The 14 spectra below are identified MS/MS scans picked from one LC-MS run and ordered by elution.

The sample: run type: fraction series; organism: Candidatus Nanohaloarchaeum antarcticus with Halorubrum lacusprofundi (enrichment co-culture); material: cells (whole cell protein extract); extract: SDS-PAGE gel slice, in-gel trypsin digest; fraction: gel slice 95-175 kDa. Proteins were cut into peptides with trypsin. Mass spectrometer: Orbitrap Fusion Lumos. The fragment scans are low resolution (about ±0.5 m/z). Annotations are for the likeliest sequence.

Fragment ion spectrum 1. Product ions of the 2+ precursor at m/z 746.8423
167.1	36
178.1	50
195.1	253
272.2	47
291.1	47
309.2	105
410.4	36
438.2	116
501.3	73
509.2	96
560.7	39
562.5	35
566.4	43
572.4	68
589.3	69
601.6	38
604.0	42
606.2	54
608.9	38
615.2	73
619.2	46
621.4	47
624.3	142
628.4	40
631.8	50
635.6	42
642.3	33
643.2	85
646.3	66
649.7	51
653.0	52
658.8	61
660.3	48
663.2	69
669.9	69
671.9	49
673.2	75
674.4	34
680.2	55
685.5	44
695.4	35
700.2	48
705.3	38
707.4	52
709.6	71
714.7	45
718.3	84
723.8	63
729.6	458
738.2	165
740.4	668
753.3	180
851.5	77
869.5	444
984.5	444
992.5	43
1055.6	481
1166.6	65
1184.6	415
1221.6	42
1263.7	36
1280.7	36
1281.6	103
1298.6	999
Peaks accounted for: a(2) = 167.1; b(2) = 195.1; y(2) = 272.2; b(3)-H2O = 291.1; b(3) = 309.2; a(4) = 410.4; b(4) = 438.2; y(4) = 501.3; b(5) = 509.2; y(5) = 572.4; b(6)-H2O = 606.2; b(6) = 624.3; y(6) = 643.2; y(13) 2+ = 718.3; precursor-H2O 2+ = 738.2; y(7) = 740.4; b(7) = 753.3; y(8)-H2O = 851.5; y(8) = 869.5; y(9) = 984.5; b(10) = 992.5; y(10) = 1055.6; y(11)-H2O = 1166.6; y(11) = 1184.6; b(12) = 1221.6; y(12)-H2O = 1280.7; y(12)-NH3 = 1281.6; y(12) = 1298.6
Assignment: GHNEADEPAATQPR - high, 99%
Neutral mass: 1491.670 Da
Residues whose order the peaks leave open: T11-Q12, P13-R14

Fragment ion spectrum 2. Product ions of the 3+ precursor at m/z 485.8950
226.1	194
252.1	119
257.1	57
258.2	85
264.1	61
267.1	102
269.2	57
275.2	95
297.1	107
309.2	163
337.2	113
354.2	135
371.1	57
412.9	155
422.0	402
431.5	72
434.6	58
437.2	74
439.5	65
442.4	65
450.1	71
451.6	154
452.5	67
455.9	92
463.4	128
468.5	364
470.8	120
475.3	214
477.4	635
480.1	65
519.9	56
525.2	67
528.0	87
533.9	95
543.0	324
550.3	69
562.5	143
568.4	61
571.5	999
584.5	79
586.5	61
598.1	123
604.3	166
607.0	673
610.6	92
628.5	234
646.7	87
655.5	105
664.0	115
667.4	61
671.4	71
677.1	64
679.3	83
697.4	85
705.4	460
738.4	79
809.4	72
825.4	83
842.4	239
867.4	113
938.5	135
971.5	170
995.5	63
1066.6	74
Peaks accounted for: b(2)-H2O = 226.1; y(2)-H2O = 257.1; y(2)-NH3 = 258.2; y(2) = 275.2; b(3)-H2O = 297.1; b(4)-H2O = 354.2; y(7)-H2O 2+ = 412.9; y(7) 2+ = 422.0; y(4) = 475.3; y(8)-H2O 2+ = 477.4; y(9)-H2O 2+ = 533.9; y(9) 2+ = 543.0; y(10)-H2O 2+ = 562.5; y(10) 2+ = 571.5; y(5) = 604.3; y(11) 2+ = 607.0; b(12) 2+ = 655.5; y(12) 2+ = 664.0; y(6) = 705.4; y(7)-NH3 = 825.4; y(7) = 842.4; y(8) = 971.5; y(9)-H2O = 1066.6
Assignment: ENAGIEHTEAEQK - high, 99%
Neutral mass: 1454.663 Da
Residues whose order the peaks leave open: A10-E11

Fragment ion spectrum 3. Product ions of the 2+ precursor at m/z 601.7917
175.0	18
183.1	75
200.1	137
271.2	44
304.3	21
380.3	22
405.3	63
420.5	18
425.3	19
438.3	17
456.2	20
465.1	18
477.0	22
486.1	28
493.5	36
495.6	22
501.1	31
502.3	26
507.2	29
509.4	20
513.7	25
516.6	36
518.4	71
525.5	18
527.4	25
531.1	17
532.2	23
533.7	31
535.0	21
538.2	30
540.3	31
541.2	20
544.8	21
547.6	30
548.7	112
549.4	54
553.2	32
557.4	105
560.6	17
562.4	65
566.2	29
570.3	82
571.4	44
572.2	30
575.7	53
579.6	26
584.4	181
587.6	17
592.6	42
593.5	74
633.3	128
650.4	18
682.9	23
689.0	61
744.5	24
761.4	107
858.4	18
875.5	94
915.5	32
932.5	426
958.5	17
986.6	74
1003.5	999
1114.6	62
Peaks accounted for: b(2)-NH3 = 183.1; b(2) = 200.1; b(3) = 271.2; y(2) = 304.3; y(3) = 405.3; y(4) = 518.4; b(6)-NH3 = 553.2; y(10)-H2O 2+ = 557.4; b(6) = 570.3; y(5) = 633.3; y(6)-NH3 = 744.5; y(6) = 761.4; y(7) = 875.5; y(8)-NH3 = 915.5; y(8) = 932.5; y(9)-NH3 = 986.6; y(9) = 1003.5; y(10)-NH3 = 1114.6
Assignment: AQAGNQDLTER - high, 99%
Neutral mass: 1201.569 Da
Residues whose order the peaks leave open: A1-Q2, E10-R11

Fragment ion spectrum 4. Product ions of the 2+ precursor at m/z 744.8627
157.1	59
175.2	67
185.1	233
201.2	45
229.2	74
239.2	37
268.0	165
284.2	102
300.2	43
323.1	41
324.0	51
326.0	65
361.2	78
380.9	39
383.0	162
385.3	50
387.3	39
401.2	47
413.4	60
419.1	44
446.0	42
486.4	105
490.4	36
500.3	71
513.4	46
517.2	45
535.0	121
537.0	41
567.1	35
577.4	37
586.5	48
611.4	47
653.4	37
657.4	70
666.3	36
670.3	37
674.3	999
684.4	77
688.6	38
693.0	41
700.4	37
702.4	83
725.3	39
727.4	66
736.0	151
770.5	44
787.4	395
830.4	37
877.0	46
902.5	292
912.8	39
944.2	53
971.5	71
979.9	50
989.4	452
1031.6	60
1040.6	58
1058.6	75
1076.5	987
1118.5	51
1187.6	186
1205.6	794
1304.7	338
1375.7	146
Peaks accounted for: y(1) = 175.2; b(2) = 185.1; b(3) = 284.2; y(3) = 361.2; b(4) = 413.4; y(9)-H2O 2+ = 486.4; b(5) = 500.3; y(5) = 577.4; y(6)-NH3 = 657.4; y(6) = 674.3; b(7)-H2O = 684.4; b(7) = 702.4; precursor-H2O 2+ = 736.0; y(7)-NH3 = 770.5; y(7) = 787.4; y(8) = 902.5; y(9) = 989.4; y(10) = 1076.5; y(11)-H2O = 1187.6; y(11) = 1205.6; y(12) = 1304.7; y(13) = 1375.7
Assignment: IAVESSDLPSEGER - high, 99%
Neutral mass: 1487.711 Da
Residues whose order the peaks leave open: S10-E11, G12-E13

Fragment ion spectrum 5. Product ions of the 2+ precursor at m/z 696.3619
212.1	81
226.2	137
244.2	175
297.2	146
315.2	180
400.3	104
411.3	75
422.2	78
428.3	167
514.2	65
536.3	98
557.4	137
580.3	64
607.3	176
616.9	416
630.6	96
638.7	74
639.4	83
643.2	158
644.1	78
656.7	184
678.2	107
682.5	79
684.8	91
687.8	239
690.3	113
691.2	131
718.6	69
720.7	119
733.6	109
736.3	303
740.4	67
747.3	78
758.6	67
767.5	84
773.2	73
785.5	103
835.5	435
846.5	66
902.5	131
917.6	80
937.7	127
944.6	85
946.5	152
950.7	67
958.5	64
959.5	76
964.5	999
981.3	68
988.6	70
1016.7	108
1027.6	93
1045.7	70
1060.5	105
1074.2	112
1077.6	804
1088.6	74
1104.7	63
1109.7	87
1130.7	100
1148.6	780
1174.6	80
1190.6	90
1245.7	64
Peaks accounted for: b(2)-H2O = 226.2; b(2) = 244.2; b(3)-H2O = 297.2; b(3) = 315.2; a(4) = 400.3; b(4)-NH3 = 411.3; y(4) = 422.2; b(4) = 428.3; y(5) = 536.3; b(5) = 557.4; y(6) = 607.3; b(6)-NH3 = 639.4; y(7) = 736.3; b(7)-H2O = 767.5; b(7) = 785.5; y(8) = 835.5; y(9)-H2O = 946.5; y(9) = 964.5; b(10) = 1027.6; y(10) = 1077.6; y(11)-H2O = 1130.7; y(11) = 1148.6; b(11) = 1174.6; b(12) = 1245.7
Assignment: DKAIEVEANGFAK - high, 99%
Neutral mass: 1390.709 Da
Residues whose order the peaks leave open: D1-K2

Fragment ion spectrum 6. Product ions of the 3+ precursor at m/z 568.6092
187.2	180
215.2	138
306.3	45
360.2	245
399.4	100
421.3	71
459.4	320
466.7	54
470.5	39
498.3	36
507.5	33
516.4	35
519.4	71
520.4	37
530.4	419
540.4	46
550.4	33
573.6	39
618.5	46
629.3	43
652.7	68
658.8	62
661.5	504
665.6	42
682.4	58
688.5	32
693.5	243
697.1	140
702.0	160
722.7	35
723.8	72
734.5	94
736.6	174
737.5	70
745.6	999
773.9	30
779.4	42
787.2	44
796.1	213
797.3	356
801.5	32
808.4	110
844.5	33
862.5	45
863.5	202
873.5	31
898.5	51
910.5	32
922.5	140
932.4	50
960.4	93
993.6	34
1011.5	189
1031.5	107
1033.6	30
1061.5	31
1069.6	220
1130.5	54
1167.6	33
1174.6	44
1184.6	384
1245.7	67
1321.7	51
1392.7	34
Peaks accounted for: a(2) = 187.2; b(2) = 215.2; y(3) = 360.2; y(4) = 459.4; y(5) = 530.4; y(11) 2+ = 661.5; y(6) = 693.5; y(12) 2+ = 697.1; y(13)-H2O 2+ = 736.6; y(13) 2+ = 745.6; y(14) 2+ = 796.1; y(7) = 808.4; y(8) = 922.5; b(9)-H2O = 993.6; b(9) = 1011.5; y(9) = 1069.6; y(10)-NH3 = 1167.6; b(10) = 1174.6; y(10) = 1184.6; b(11) = 1245.7; y(11) = 1321.7; y(12) = 1392.7
Assignment: ITPAHDFNDYAVGQR - high, 99%
Neutral mass: 1702.806 Da
Residues whose order the peaks leave open: G13-R15

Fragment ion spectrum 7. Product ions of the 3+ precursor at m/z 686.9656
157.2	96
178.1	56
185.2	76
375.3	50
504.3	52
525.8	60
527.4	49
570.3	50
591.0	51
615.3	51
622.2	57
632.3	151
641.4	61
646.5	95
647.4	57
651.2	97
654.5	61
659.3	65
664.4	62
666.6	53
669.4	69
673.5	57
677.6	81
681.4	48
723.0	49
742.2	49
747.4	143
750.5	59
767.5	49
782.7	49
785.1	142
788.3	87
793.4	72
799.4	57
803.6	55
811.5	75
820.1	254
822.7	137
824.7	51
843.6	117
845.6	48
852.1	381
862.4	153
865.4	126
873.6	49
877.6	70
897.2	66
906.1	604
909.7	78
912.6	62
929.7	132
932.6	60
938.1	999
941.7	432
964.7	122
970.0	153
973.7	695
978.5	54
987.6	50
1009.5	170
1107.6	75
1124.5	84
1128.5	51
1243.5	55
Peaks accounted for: a(2) = 157.2; b(2) = 185.2; y(3) = 375.3; y(4) = 504.3; y(5)-NH3 = 615.3; y(5) = 632.3; b(6) = 641.4; y(6) = 747.4; y(12) 2+ or b(7) = 788.3; y(13) 2+ = 852.1; y(7) = 862.4; y(15) 2+ = 938.1; y(16)-H2O 2+ = 964.7; y(16) 2+ = 973.7; y(8) = 1009.5; y(9) = 1124.5
Assignment: LAGDQRFM(ox)DFDDQEAER - high, 99%
Neutral mass: 2057.875 Da
Residues whose order the peaks leave open: G3-D4, Q5-R6, F7-M8, A15-R17

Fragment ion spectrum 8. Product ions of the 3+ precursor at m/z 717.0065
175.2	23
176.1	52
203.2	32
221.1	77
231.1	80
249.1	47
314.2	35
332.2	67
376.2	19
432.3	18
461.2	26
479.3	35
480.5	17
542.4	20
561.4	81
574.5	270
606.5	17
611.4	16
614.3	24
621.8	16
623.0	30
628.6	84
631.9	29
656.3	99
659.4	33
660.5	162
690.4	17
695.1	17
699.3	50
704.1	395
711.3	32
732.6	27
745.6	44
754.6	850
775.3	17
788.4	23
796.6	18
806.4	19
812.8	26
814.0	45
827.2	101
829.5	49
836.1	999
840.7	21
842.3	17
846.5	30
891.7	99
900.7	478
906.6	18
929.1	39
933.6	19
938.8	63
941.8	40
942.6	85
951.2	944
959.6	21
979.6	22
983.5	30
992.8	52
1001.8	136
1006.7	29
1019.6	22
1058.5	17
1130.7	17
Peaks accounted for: y(1) = 175.2; a(2) = 221.1; b(2)-H2O = 231.1; b(2) = 249.1; y(2)-NH3 = 314.2; b(3)-H2O = 332.2; b(4)-H2O = 461.2; b(4) = 479.3; y(4) = 561.4; y(10) 2+ = 574.5; y(17)-H2O 3+ or y(17)-NH3 3+ = 628.6; y(11) 2+ = 631.9; y(5)-NH3 = 659.4; y(12) 2+ = 660.5; y(13) 2+ = 704.1; precursor-H2O 3+ = 711.3; y(14) 2+ = 754.6; y(15)-H2O 2+ = 827.2; y(15) 2+ = 836.1; y(7) = 846.5; y(16)-H2O 2+ = 891.7; y(16) 2+ = 900.7; y(17) 2+ = 951.2; y(8) = 959.6; y(18) 2+ = 1001.8
Assignment: FTTEYTSGDSTIAVDETRR - high, 99%
Neutral mass: 2147.998 Da
Residues whose order the peaks leave open: S10-T11, A13-D15, E16-R18

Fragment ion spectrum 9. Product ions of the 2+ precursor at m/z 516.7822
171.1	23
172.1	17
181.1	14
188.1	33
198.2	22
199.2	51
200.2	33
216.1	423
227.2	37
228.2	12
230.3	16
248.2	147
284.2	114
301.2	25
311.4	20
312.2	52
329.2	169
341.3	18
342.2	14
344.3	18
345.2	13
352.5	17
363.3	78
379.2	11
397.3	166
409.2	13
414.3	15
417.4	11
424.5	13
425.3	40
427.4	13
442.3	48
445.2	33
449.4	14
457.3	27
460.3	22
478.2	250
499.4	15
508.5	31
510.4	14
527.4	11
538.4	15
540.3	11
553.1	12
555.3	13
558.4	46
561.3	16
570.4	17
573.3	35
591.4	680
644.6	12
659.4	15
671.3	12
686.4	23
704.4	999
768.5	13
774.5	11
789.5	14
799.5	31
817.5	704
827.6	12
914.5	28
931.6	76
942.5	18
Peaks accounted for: a(2) = 188.1; b(2)-H2O = 198.2; b(2)-NH3 = 199.2; b(2) = 216.1; y(2) = 248.2; a(3) = 301.2; b(3)-NH3 = 312.2; b(3) = 329.2; y(3) = 363.3; b(4)-NH3 = 425.3; b(4) = 442.3; y(8)-H2O 2+ = 457.3; y(4)-H2O = 460.3; y(4) = 478.2; y(5)-H2O = 573.3; y(5) = 591.4; y(6)-H2O = 686.4; y(6) = 704.4; y(7)-H2O = 799.5; y(7) = 817.5; y(8)-NH3 = 914.5; y(8) = 931.6
Assignment: TNILIDDTK - high, 99%
Neutral mass: 1031.550 Da
Residues whose order the peaks leave open: T8-K9

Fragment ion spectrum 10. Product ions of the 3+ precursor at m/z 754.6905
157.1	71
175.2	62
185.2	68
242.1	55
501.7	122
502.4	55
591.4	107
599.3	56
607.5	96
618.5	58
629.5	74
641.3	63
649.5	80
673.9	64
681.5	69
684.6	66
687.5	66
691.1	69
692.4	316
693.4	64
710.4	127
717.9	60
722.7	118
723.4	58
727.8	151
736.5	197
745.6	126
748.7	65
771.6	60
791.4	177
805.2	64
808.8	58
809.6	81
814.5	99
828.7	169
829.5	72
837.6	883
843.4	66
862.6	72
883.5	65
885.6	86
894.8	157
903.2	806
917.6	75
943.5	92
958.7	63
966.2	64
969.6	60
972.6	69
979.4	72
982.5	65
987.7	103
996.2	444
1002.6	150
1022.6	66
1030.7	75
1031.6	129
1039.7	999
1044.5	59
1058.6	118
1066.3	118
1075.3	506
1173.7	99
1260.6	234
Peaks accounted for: y(1) = 175.2; b(2) = 185.2; y(9) 2+ = 501.7; y(5) = 591.4; y(6) = 692.4; y(6) isotope = 693.4; y(13) 2+ = 722.7; b(14)-H2O 2+ or b(14)-NH3 2+ = 727.8; b(14) 2+ = 736.5; y(14)-H2O 2+ = 771.6; y(7) = 791.4; y(15) 2+ = 808.8; y(16)-H2O 2+ = 828.7; y(16) 2+ = 837.6; y(17) 2+ = 903.2; y(18) 2+ = 996.2; y(9) = 1002.6; y(19) 2+ = 1039.7; b(20) 2+ = 1044.5; y(20) 2+ = 1075.3; y(11) = 1173.7; b(12) = 1260.6
Assignment: IASWMGGDRDGNPNVTSEVTR - high, 99%
Neutral mass: 2261.050 Da
Residues whose order the peaks leave open: G7-D8, R9-D10, G11-N12, P13-N14, S17-T20

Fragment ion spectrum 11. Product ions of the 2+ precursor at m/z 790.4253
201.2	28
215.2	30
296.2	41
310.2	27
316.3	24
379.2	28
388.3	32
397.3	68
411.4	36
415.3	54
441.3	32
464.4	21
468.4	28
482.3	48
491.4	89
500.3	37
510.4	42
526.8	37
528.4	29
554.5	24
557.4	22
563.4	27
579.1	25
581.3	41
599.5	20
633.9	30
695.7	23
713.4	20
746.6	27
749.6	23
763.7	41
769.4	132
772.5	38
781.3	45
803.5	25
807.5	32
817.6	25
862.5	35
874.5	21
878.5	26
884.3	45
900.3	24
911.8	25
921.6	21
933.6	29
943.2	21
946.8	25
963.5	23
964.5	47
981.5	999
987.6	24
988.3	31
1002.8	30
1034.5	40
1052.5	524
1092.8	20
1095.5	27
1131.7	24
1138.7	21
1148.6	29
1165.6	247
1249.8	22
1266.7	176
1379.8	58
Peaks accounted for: b(2) = 201.2; b(3)-H2O = 296.2; b(4)-H2O = 397.3; b(4) = 415.3; y(3) = 441.3; y(8) 2+ = 491.4; a(5) = 500.3; b(5)-H2O = 510.4; y(9) 2+ = 526.8; b(5) = 528.4; y(4) = 554.5; b(6)-H2O = 581.3; b(6) = 599.5; y(11) 2+ = 633.9; y(6) = 769.4; y(8)-H2O = 963.5; y(8)-NH3 = 964.5; y(8) = 981.5; y(9)-H2O = 1034.5; y(9) = 1052.5; y(10)-NH3 = 1148.6; y(10) = 1165.6; y(11) = 1266.7; y(12) = 1379.8
Assignment: VTLTLAPDSQLHER - high, 99%
Neutral mass: 1578.836 Da
Residues whose order the peaks leave open: V1-T2, P7-D8, S9-Q10, H12-R14

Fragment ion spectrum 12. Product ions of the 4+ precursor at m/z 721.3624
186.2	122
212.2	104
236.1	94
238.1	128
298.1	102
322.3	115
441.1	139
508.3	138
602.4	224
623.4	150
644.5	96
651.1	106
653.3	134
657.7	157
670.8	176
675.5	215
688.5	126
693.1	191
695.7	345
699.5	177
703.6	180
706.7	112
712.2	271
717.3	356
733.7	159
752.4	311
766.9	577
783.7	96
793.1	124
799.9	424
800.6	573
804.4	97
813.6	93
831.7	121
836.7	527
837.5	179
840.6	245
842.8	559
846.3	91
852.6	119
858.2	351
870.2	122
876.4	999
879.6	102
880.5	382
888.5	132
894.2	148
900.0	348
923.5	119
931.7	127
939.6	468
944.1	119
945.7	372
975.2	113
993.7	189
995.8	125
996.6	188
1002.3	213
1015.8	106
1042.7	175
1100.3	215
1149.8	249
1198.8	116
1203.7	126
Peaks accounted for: b(3) = 186.2; y(2) = 322.3; y(4) = 508.3; y(10) 2+ = 602.4; y(5) = 623.4; y(17) 3+ = 695.7; precursor-H2O 4+ = 717.3; y(6) = 752.4; y(19) 3+ or b(15)-H2O 2+ = 766.9; y(20) 3+ = 799.9; b(16)-H2O 2+ = 831.7; b(16) 2+ = 840.6; y(21) 3+ = 842.8; y(22) 3+ = 876.4; y(7) = 880.5; y(23) 3+ = 900.0; b(18) 2+ = 945.7; y(8) = 993.7; b(19) 2+ = 1002.3; y(17) 2+ = 1042.7; y(18) 2+ = 1100.3; y(19) 2+ = 1149.8; y(10) = 1203.7
Assignment: GGAATQVVDHEDRLTEPLIKEDGEFR - high, 99%
Neutral mass: 2881.420 Da
Residues whose order the peaks leave open: G1-A3, H10-E16, P17-L18, G23-E24, F25-R26

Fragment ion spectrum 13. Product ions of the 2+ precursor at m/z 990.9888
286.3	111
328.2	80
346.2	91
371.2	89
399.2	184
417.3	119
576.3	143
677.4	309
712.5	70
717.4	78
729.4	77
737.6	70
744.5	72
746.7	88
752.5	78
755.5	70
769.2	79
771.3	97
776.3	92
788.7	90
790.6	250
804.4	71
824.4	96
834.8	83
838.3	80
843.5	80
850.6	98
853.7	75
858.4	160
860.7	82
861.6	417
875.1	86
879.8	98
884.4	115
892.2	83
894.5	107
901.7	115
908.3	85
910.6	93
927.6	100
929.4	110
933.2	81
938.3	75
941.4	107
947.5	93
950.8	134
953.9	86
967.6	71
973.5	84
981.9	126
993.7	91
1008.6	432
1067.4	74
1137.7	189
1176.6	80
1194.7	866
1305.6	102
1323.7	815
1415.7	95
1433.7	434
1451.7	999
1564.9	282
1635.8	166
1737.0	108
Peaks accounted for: y(2)-H2O = 286.3; b(3)-H2O = 328.2; b(3) = 346.2; b(4)-H2O = 399.2; b(4) = 417.3; y(5) = 576.3; y(6) = 677.4; y(13)-H2O 2+ = 717.4; y(7) = 790.6; y(8)-H2O = 843.5; y(8) = 861.6; b(9) = 973.5; precursor-H2O 2+ = 981.9; y(9) = 1008.6; y(10) = 1137.7; y(11)-H2O = 1176.6; y(11) = 1194.7; y(12)-H2O = 1305.6; y(12) = 1323.7; y(13)-H2O = 1433.7; y(13) = 1451.7; y(14) = 1564.9; y(15) = 1635.8; y(16) = 1737.0
Assignment: LMTAIQEGEFAITGQSER - high, 99%
Neutral mass: 1979.963 Da
Residues whose order the peaks leave open: L1-M2, G14-R18

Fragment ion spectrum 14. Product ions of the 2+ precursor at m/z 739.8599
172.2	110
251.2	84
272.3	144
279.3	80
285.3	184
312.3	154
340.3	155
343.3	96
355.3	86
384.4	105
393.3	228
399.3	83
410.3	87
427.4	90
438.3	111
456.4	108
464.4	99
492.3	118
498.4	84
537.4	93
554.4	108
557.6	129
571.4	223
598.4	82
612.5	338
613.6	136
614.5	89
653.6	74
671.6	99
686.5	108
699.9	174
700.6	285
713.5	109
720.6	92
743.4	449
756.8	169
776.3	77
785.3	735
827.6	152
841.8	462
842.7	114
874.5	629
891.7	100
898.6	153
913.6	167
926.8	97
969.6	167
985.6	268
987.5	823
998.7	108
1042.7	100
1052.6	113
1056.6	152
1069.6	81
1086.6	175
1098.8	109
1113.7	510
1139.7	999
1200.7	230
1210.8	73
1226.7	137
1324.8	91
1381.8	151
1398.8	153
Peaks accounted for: a(2) = 251.2; y(2) = 272.3; b(2) = 279.3; b(3) = 393.3; a(4) = 464.4; b(4) = 492.3; y(5)-NH3 = 554.4; y(5) = 571.4; y(6) = 686.5; y(7) = 743.4; b(7)-NH3 = 776.3; y(8) = 874.5; y(9) = 987.5; y(10)-NH3 = 1069.6; y(10) = 1086.6; y(11) = 1200.7
Assignment: MFNVLMGDAVEPR - high, 99%
Neutral mass: 1477.705 Da
Residues whose order the peaks leave open: M1-F2, A9-E11, P12-R13